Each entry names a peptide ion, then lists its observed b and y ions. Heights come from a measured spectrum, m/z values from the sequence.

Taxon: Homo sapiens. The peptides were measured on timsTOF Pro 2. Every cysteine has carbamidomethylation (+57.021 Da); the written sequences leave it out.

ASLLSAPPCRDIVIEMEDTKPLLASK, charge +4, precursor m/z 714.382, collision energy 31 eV
429.276 <100> = y8(2+)
272.160 <98> = b3
1108.077 <98> = y19(2+)
551.311 <94> = y10(2+)
616.831 <90> = y11(2+)
972.572 <79> = y9
472.277 <77> = b5
843.971 <77> = y15(2+)
737.895 <67> = y13(2+)
857.545 <63> = y8
543.314 <48> = b6
1361.698 <48> = y12
314.705 <44> = y6(2+)
385.245 <33> = b4
756.498 <25> = y7
628.403 <23> = y6
681.353 <21> = y12(2+)
1101.615 <21> = y10
1156.603 <21> = y20(2+)
1219.127 <19> = b22(2+)
1232.656 <19> = y11

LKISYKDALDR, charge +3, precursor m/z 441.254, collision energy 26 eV
589.294 <100> = y5
359.198 <92> = y6(2+)
474.267 <64> = y4
967.484 <44> = y8
717.389 <43> = y6
403.230 <36> = y3
605.366 <35> = b5
880.452 <33> = y7
484.246 <30> = y8(2+)
604.835 <29> = y10(2+)
1080.568 <22> = y9
540.788 <16> = y9(2+)
355.270 <7> = b3

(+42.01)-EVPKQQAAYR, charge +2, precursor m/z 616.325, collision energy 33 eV
864.469 <100> = y7
961.521 <93> = y8
736.374 <80> = y6
608.315 <38> = y5
480.257 <17> = y4
409.219 <14> = y3

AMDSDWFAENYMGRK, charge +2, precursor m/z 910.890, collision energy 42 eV
520.171 <100> = b5
768.382 <61> = y6
968.462 <53> = y8
318.112 <52> = b3
706.250 <50> = b6
1301.609 <48> = y10
1115.530 <48> = y9
897.425 <47> = y7
491.276 <37> = y4
405.144 <24> = b4
1416.636 <20> = y11
853.319 <20> = b7
654.339 <18> = y5
360.235 <8> = y3
924.356 <8> = b8
1503.669 <8> = y12

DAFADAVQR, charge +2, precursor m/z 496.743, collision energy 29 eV
588.310 <100> = y5
659.347 <83> = y6
473.283 <40> = y4
806.416 <39> = y7
334.140 <37> = b3
402.246 <24> = y3
303.178 <22> = y2
405.177 <20> = b4

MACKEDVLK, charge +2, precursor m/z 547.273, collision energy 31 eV
603.335 <100> = y5
834.348 <63> = b7
363.116 <58> = b3
359.265 <53> = y3
735.280 <52> = b6
620.253 <26> = b5
731.430 <23> = y6
891.460 <22> = y7
962.498 <14> = y8

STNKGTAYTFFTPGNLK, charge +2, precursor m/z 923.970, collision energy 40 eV
303.130 <100> = b3
660.331 <97> = b7
488.246 <92> = b5
1416.716 <78> = y13
1416.679 <72> = b13
823.394 <68> = b8
923.499 <48> = y8
589.294 <38> = b6
924.442 <38> = b9
1587.744 <35> = b15
776.430 <20> = y7
431.261 <18> = y4
629.362 <18> = y6
1359.694 <18> = y12
260.197 <17> = y2
528.314 <17> = y5
1024.546 <17> = y9
1258.647 <17> = y11
1319.627 <17> = b12

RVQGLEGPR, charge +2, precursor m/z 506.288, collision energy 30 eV
441.257 <100> = b4
740.405 <93> = b7
628.341 <92> = y6
329.193 <82> = y3
756.400 <73> = y7
683.383 <48> = b6
855.468 <15> = y8
554.341 <14> = b5

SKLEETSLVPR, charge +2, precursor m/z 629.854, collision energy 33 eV
458.261 <100> = b4
930.489 <72> = y8
801.446 <65> = y7
371.240 <51> = y3
688.351 <15> = b6

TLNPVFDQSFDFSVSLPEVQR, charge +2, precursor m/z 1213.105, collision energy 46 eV
828.457 <100> = y7
628.341 <91> = y5
741.425 <88> = y6
1149.557 <72> = b10
1276.653 <72> = y11
1597.753 <62> = b14
1638.812 <37> = y14
1014.558 <36> = y9
915.457 <34> = b8
672.372 <29> = b6
1161.626 <18> = y10
1510.754 <16> = y13
927.526 <14> = y8
1411.653 <14> = b12

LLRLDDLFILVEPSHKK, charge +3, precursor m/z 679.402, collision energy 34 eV
550.329 <100> = b9(2+)
412.735 <66> = y7(2+)
596.352 <55> = y5
986.567 <51> = b8
420.253 <50> = b7(2+)
493.787 <42> = b8(2+)
726.414 <39> = b6
525.819 <31> = y9(2+)
606.871 <31> = b10(2+)
824.462 <29> = y7
499.299 <23> = y4
363.711 <23> = b6(2+)
611.388 <22> = b5
1050.631 <22> = y9
725.394 <19> = y6
937.547 <14> = y8
298.679 <13> = y5(2+)
412.267 <13> = y3
839.499 <6> = b7
1099.651 <6> = b9

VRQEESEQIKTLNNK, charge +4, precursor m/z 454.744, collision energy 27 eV
488.283 <100> = y4
256.177 <85> = b2
589.330 <69> = y5
375.199 <64> = y3
729.353 <63> = b6
717.425 <56> = y6
513.278 <36> = b4
778.407 <36> = b13(2+)
642.321 <20> = b5
652.346 <19> = y11(2+)
415.758 <17> = y7(2+)
830.509 <17> = y7

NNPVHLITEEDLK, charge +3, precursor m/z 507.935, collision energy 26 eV
549.295 <100> = y9(2+)
788.441 <39> = b7
633.309 <31> = y5
260.197 <23> = y2
847.441 <22> = y7
504.266 <12> = y4
734.357 <10> = y6

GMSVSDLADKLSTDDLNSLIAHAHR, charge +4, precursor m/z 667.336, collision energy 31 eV
591.311 <100> = y5
623.836 <94> = y11(2+)
520.274 <87> = y4
452.759 <80> = y8(2+)
704.395 <68> = y6
566.323 <65> = y10(2+)
260.641 <62> = y4(2+)
383.215 <59> = y3
895.979 <52> = y16(2+)
1004.472 <52> = b10
681.350 <48> = y12(2+)
1146.583 <47> = y21(2+)
509.781 <40> = y9(2+)
1246.665 <35> = y11
831.932 <29> = y15(2+)
296.159 <28> = y5(2+)
276.101 <27> = b3
1018.554 <15> = y9
817.479 <14> = y7
904.511 <14> = y8
775.390 <12> = y14(2+)
989.011 <12> = y18(2+)
1462.740 <12> = y13
1549.772 <12> = y14